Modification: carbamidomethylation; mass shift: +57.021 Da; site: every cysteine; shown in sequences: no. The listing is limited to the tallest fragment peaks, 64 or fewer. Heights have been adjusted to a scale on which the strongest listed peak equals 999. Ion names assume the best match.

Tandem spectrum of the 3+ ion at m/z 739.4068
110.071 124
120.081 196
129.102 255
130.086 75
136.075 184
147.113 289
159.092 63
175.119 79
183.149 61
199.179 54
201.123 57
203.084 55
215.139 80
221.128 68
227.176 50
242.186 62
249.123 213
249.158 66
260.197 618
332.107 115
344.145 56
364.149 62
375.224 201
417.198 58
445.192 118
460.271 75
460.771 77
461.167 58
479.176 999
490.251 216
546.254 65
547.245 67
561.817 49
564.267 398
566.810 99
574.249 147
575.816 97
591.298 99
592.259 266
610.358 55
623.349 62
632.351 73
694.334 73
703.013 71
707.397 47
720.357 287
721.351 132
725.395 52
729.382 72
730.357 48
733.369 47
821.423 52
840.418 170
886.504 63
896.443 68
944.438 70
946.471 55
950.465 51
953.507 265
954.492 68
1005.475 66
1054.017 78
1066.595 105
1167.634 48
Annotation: y1+ 147.113 | y6+ 610.358 | y7+ 725.395 | y8+ 840.418 | y9+ 953.507 | y10+ 1066.595 | y11+ 1167.634 | b7+ 886.504 | b9++ 575.816 | b10++ 632.351 | y1-H2O+ 129.102 | y1-NH3+ 130.086 | y7-H2O+ 707.397 | b9-H2O++ 566.810 | b10-H2O++ 623.349 | a2+ 249.158 | int(LDD) 344.145 | immonium H 110.071 | immonium Y 136.075
Possible peptides:
1. YIRKPIDYTILDDIGHGVK, probability 90%
Calculated mass: 2215.2001 Da
Error: -0.7 ppm
Explained intensity: 27%
Cleavages seen: 8 of 18
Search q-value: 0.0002
Observed mass: 2215.199 Da
Stretches of unproven order: Y1-D7, I14-V18

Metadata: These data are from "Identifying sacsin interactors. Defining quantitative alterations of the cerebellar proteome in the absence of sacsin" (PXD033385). Organisms in this study: Homo sapiens and Mus musculus. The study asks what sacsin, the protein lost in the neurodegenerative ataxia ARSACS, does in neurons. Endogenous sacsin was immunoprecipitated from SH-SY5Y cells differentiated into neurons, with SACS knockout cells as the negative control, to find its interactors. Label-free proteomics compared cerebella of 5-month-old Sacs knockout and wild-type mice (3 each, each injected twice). Recorded for this sample: strain: C57BL/6; material: cerebellum; genotype: Sacs knockout; extract: whole tissue lysate (8 M urea); method: Orbitrap Exploris 480. The sample was digested using trypsin. The method of fragmentation was HCD.